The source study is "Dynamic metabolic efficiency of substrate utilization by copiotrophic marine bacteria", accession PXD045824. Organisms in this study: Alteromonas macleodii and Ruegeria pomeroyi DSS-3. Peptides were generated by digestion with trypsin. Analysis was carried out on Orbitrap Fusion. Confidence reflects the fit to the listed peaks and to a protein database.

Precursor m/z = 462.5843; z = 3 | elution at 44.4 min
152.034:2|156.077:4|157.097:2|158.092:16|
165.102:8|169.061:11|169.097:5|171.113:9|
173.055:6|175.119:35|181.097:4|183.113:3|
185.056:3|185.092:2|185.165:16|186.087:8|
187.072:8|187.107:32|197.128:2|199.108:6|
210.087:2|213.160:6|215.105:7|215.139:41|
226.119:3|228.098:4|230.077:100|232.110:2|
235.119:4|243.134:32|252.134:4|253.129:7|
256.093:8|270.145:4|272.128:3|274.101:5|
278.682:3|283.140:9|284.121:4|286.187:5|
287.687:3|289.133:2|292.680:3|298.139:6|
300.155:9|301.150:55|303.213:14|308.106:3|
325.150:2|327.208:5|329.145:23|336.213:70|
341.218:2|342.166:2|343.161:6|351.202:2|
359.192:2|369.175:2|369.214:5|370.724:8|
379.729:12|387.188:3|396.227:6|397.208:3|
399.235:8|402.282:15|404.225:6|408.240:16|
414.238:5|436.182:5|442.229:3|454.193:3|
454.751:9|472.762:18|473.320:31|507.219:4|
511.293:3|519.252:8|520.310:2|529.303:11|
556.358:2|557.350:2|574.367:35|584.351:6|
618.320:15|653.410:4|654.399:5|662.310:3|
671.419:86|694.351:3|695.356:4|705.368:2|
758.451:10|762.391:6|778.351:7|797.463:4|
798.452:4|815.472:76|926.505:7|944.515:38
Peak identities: internal SP-CO 157.097, y1-NH3 158.092, internal EG-H2O 169.061, internal AV 171.113, internal GD 173.055, y1 175.119, internal PT-H2O 181.097, internal SP 185.092, internal VI-CO 185.165, internal EG 187.072, internal PT 199.108, internal VI 213.160, internal IE-CO 215.139, b3 230.077, internal IE 243.134, internal PTA-H2O 252.134, internal EGS-H2O 256.093, internal PTA 270.145, internal EGS 274.101, y5-H2O²⁺ 278.682, y2-NH3 286.187, y5²⁺ 287.687, internal IEG 300.155, a4 301.150, y2 303.213, y6-H2O²⁺ 327.208, b4 329.145, y6²⁺ 336.213, internal GSPT 343.161, internal PTAV 369.214, y7-H2O²⁺ 370.724, y7²⁺ 379.729, internal IEGS 387.188, y8-H2O²⁺ 399.235, y3 402.282, y8²⁺ 408.240, b5 442.229, y9²⁺ 472.762, y4 473.320, y10²⁺ 529.303, y5-H2O 556.358, y5 574.367, y6-H2O 653.410, y6-NH3 654.399, y6 671.419, y7 758.451, y8-H2O 797.463, y8-NH3 798.452, y8 815.472, y9-H2O 926.505, y9 944.515
Interpretation: GGDVIEGSPTAVKR [near certain, 99%]
Chemical formula: C58H100N18O21 | Precursor mass error: +0.0 ppm | Share of listed intensity explained: 79% | Cleavages seen: 11 of 13 | Residues the ladder does not order: G1-D3